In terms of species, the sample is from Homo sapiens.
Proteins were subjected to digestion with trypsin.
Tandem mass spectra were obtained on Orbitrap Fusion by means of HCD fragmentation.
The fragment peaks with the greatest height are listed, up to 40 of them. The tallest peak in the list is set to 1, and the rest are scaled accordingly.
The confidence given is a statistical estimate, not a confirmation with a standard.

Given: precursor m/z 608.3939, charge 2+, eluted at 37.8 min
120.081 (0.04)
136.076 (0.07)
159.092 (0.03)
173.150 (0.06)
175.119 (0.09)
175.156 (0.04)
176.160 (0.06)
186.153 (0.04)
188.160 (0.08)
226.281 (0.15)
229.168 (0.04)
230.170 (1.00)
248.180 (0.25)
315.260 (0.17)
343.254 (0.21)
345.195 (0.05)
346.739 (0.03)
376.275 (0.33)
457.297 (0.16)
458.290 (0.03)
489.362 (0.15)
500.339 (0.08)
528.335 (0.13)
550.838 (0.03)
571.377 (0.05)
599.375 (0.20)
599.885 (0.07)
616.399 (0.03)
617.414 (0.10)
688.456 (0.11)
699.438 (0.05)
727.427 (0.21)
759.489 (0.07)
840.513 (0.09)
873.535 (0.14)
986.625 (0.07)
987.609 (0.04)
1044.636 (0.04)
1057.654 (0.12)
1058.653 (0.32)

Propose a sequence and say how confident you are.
{"[TMT6plex]-LNAAQLK[TMT6plex]": 0.99}

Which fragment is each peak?
376.275 is y1 | 489.362 is y2 | 617.414 is y3 | 688.456 is y4 | 759.489 is y5 | 873.535 is y6 | 343.254 is b1 | 457.297 is b2 | 528.335 is b3 | 599.375 is b4 | 727.427 is b5 | 840.513 is b6 | 315.260 is a1 | 500.339 is a3 | 571.377 is a4 | 699.438 is a5 | 599.885 is precursor-NH3++ | 230.170 is whole tag

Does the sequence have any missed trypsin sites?
There are none.

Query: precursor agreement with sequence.
The calculated m/z comes out at 608.3949, for an error of -1.6 ppm.

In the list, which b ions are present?
b1, b2, b3, b4, b5 and b6.